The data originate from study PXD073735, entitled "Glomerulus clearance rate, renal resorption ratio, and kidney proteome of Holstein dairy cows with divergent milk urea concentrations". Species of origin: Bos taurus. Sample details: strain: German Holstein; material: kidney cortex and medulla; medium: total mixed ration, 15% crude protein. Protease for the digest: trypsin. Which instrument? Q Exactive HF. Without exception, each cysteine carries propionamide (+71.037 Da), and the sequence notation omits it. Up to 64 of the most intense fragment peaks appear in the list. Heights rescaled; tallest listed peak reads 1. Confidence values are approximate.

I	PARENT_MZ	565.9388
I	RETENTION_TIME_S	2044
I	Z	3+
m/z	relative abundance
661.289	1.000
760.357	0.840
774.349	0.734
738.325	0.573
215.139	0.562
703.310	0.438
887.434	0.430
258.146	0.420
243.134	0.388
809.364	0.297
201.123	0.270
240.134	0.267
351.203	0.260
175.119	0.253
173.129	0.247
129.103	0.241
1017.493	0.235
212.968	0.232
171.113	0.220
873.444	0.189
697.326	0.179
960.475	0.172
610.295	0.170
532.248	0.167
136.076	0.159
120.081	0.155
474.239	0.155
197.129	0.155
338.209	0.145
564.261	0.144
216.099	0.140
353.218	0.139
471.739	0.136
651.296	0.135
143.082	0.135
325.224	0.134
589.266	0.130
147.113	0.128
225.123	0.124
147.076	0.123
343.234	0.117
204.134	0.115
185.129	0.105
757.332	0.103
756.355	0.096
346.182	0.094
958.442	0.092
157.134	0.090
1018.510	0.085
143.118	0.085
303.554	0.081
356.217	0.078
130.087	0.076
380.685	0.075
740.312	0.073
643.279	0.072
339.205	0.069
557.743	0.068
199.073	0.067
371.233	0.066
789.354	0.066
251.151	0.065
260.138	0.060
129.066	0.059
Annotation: 147.11 [y1 +K], 564.26 [y5], 651.30 [y6 +S], 738.33 [y7 +S], 809.36 [y8 +A], 143.08 [b2 +AA], 774.35 [b8], 887.43 [b9 +L], 129.10 [y1-H2O], 130.09 [y1-NH3], 258.15 [y2-H2O], 756.36 [b8-H2O], 757.33 [b8-NH3]
Top hit: AASLETSNLASSSNSEK 0.90
Formula: C67H114N20O31; Error: -0.8 ppm; Share of listed intensity explained: 27%; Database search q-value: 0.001; From protein: UBX domain-containing protein 4 (UBXN4, Q3ZBU9); Organism: Bos taurus; Measured neutral mass: 1694.795 Da; Order not shown by the fragments: S3-N8, S13-E16
Another precursor seems to contribute: LGSLVENNER [z=2] - 171.11 [b2], 175.12 [y1], 532.25 [y4], 661.29 [y5], 760.36 [y6], 873.44 [y7], 960.48 [y8], 1017.49 [y9]